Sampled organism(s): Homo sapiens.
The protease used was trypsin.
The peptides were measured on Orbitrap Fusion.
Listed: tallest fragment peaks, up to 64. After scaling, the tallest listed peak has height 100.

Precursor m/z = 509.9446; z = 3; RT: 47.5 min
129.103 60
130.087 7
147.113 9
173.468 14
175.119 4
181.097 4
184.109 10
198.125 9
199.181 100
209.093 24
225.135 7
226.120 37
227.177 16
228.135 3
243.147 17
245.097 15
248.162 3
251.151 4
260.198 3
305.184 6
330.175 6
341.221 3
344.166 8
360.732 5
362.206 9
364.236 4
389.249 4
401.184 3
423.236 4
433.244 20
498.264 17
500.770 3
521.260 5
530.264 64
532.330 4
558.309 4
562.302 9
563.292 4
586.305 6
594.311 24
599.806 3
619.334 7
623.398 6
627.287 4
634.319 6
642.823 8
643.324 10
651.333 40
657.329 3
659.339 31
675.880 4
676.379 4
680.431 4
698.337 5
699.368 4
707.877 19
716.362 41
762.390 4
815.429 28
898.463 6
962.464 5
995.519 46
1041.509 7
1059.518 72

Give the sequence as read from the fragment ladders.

The 3+ precursor at m/z 509.9446 corresponds to a neutral mass of 1526.812 Da.

y ladder as read from the C-terminus, with water plus a proton (19.018) as the base:
y1 147.113: +128.095 = K
y2 248.162: +101.049 = T
y3 305.184: +57.022 = G
y4 362.206: +57.022 = G
y5 433.244: +71.038 = A
y7 659.339: +226.095 = a gap that could be E + P
y8 716.362: +57.023 = G
y9 815.429: +99.067 = V
y10 962.464: +147.035 = M(+15.99)
y11 1059.518: +97.054 = P
What remains between the final y ion and the whole peptide (MH+)? 468.30 = an unassigned stretch

b-ion series, N-terminus onward, starting at 1.007 (a proton):
b2 227.177: +226.170 = tentatively L/I + L/I
b3 341.221: +114.044 = N

Between the cleavages of b 341.221 and y 1059.518, by the precursor mass: 128.09 = K

So far the sequence reads {226.170}NKPM[+15.9949]VG{226.095}AGGTK, with masses in place of the unread parts.

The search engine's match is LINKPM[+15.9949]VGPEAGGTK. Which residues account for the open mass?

LI weighs 226.168, for the gap of 226.170.
PE weighs 226.095, for the gap of 226.095.
Peptide mass: 1526.813 Da (calculated).

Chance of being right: 99%
Annotated peaks: 147.113 = y1, 248.162 = y2, 305.184 = y3, 362.206 = y4, 433.244 = y5, 659.339 = y7, 330.175 = y7(2+), 716.362 = y8, 815.429 = y9, 962.464 = y10, 1059.518 = y11, 530.264 = y11(2+), 594.311 = y12(2+), 651.333 = y13(2+), 707.877 = y14(2+), 227.177 = b2, 341.221 = b3, 129.103 = y1-H2O, 130.087 = y1-NH3, 898.463 = y10-CH4SO, 995.519 = y11-CH4SO, 1041.509 = y11-H2O, 498.264 = y11-CH4SO(2+), 521.260 = y11-H2O(2+), 619.334 = y13-CH4SO(2+), 642.823 = y13-NH3(2+), 675.880 = y14-CH4SO(2+), 699.368 = y14-NH3(2+), 199.181 = a2, 228.135 = int IN, 243.147 = int NK, 245.097 = int PM[+15.9949], 344.166 = int PM[+15.9949]V, 627.287 = int PM[+15.9949]VGPE, 643.324 = y13-NH3(2+)+i, 676.379 = y14-CH4SO(2+)+i